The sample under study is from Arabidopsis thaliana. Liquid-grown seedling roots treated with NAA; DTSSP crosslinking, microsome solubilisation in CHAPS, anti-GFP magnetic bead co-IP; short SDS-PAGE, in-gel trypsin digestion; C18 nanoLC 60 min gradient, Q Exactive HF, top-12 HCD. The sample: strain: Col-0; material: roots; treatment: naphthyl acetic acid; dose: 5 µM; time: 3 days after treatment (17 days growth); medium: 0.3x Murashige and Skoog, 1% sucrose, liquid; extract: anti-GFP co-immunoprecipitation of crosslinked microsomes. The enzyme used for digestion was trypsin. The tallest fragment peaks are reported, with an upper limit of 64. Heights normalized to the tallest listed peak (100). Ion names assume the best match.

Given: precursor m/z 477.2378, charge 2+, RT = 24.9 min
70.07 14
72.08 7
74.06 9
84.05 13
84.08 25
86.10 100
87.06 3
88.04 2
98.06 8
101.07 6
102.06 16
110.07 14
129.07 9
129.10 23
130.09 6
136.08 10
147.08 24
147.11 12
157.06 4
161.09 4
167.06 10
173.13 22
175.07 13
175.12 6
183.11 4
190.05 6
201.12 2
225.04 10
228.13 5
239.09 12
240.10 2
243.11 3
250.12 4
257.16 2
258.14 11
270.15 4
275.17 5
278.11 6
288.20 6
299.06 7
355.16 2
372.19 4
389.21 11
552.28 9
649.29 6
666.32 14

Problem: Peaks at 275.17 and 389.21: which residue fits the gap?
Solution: For a gap of 114.04, the match is asparagine (N), with residue mass 114.04.

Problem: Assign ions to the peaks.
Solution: 147.11 y1 +K, 275.17 y2 +Q, 389.21 y3 +N, 552.28 y4 +Y, 666.32 y5 +N, 175.07 b2 +SS, 129.10 y1-H2O, 130.09 y1-NH3, 257.16 y2-H2O, 258.14 y2-NH3, 372.19 y3-NH3, 649.29 y5-NH3, 157.06 b2-H2O, 270.15 b3-H2O, 147.08 a2, 173.13 internal SL-CO, 183.11 internal SL-H2O, 201.12 internal SL, 228.13 internal LN, 243.11 internal NQ, 250.12 internal NY-CO, 278.11 internal NY, 84.05 Q-NH3 immonium, 84.08 K-NH3 immonium, 86.10 L/I immonium, 87.06 N immonium, 101.07 Q immonium, 136.08 Y immonium

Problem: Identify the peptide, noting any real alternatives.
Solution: SSLNYNQK (99%)

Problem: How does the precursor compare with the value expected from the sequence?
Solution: We calculate m/z 477.2380, so the error is -0.4 ppm.

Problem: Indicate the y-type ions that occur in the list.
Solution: y1, y2, y3, y4 and y5.

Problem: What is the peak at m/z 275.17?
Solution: m/z 275.17: y2, the last 2 residues (QK), charge 1+.